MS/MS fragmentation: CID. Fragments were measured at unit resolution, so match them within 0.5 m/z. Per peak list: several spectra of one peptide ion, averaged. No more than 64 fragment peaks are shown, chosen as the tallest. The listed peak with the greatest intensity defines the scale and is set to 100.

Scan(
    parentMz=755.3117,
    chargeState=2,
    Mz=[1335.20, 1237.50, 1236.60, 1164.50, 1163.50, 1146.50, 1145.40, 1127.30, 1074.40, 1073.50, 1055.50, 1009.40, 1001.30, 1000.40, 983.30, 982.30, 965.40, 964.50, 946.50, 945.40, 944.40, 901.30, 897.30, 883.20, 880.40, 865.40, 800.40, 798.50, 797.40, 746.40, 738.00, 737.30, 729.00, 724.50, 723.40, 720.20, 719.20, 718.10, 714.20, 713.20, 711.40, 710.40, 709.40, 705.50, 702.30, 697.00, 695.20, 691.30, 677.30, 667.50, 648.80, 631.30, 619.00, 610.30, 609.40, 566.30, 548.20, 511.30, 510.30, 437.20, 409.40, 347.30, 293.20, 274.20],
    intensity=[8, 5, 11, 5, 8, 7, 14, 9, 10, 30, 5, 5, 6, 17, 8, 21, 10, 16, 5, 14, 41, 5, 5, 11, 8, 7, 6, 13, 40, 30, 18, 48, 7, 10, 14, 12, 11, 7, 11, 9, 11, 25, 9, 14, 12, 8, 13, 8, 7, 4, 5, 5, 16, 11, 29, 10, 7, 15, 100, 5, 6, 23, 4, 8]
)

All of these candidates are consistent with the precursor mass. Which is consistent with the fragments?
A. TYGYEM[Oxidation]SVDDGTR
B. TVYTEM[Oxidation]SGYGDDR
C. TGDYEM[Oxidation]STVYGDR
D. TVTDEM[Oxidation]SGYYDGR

Candidate C. Per candidate, the matched b and y ions number 1 for A, 2 for B, 18 for C and 7 for D.

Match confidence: 99%
Assignments:
| m/z | ion |
|---|---|
| 274.20 | b3+ |
| 347.30 | y3+ |
| 437.20 | b4+ |
| 510.30 | y4+ |
| 511.30 | y4+ isotope |
| 548.20 | b5-H2O+ |
| 566.30 | b5+ |
| 609.40 | y5+ |
| 610.30 | y5+ isotope |
| 619.00 | y10++ |
| 695.20 | b6-H2O+ |
| 710.40 | y6+ |
| 711.40 | y6+ isotope |
| 713.20 | b6+ |
| 746.40 | parent-H2O++ |
| 797.40 | y7+ |
| 798.50 | y7+ isotope |
| 800.40 | b7+ |
| 901.30 | b8+ |
| 944.40 | y8+ |
| 945.40 | y8+ isotope |
| 1000.40 | b9+ |
| 1001.30 | b9+ isotope |
| 1055.50 | y9-H2O+ |
| 1073.50 | y9+ |
| 1074.40 | y9+ isotope |
| 1145.40 | b10-H2O+ |
| 1163.50 | b10+ |
| 1164.50 | b10+ isotope |
| 1236.60 | y10+ |
| 1237.50 | y10+ isotope |